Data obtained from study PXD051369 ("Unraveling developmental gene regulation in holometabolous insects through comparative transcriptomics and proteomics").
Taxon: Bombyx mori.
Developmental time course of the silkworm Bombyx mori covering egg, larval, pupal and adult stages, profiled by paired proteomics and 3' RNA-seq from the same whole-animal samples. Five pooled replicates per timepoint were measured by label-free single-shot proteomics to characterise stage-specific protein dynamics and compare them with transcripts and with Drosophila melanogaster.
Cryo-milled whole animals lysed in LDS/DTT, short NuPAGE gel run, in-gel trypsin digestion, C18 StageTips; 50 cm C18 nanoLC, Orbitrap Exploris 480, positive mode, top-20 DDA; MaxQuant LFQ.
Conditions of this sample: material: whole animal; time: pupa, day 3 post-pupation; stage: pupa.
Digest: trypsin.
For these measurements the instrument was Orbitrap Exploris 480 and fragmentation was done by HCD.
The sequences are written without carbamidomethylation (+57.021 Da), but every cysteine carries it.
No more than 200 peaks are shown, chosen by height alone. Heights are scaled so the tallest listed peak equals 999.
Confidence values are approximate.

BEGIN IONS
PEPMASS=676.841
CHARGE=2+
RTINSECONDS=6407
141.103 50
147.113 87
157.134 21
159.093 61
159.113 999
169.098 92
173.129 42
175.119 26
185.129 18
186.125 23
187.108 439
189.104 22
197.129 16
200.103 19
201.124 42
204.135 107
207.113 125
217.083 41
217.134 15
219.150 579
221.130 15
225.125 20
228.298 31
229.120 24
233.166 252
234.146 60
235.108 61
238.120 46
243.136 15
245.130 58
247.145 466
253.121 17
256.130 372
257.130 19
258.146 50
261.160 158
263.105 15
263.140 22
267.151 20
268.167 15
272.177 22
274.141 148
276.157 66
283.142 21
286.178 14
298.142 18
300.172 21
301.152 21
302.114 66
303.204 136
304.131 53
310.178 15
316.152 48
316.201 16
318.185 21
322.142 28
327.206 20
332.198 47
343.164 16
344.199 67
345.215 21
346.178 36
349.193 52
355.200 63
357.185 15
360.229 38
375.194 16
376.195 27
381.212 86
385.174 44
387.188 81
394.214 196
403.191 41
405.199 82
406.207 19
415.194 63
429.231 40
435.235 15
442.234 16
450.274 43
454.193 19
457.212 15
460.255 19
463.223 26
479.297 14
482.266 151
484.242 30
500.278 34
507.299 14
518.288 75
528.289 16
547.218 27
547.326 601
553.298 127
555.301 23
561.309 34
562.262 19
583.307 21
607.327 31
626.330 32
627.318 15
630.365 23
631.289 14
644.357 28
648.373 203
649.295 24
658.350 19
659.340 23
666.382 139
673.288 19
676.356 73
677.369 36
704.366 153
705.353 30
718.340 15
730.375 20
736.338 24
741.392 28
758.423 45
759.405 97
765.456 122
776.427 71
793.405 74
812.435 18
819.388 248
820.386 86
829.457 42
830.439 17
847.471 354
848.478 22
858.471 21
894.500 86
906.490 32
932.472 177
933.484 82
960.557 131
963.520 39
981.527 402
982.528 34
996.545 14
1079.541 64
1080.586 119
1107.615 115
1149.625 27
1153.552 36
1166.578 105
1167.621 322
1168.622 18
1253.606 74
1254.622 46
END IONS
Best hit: VSSFIDWIEEK
Match confidence: 0.99
Also possible: n/a
Modifications: none | Chemical formula: C63H93N13O20 | Theoretical neutral mass: 1351.6660 Da | Explained intensity: 31% | Bond coverage: 10 of 10 | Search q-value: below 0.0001 | Precursor neutral mass: 1351.667 Da | Order taken from the database: none
Peak assignments: y1 (147.113), W immonium (159.093), a2 (159.113), b2-H2O (169.098), b2 (187.108), b3-H2O (256.130), y2-H2O (258.146), b3 (274.141), y2 (276.157), internal-SSF-H2O (304.131), internal-SSF (322.142), y3-H2O (387.188), y3 (405.199), internal-SFID (463.223), y4-H2O (500.278), y4 (518.288), y10++ (627.318), y5 (704.366), y6 (819.388), y6 iso1 (820.386), y7 (932.472), y7 iso1 (933.484), y8 (1079.541), y9 (1166.578), y10 (1253.606)
Probably co-isolated: SVSVSEVLATFSK [z=2] - y2 (234.146), y3 (381.212), y4 (482.266), y5 (553.298), y6 (666.382), y7 (765.456), y8 (894.500), y9 (981.527), y11 (1167.621)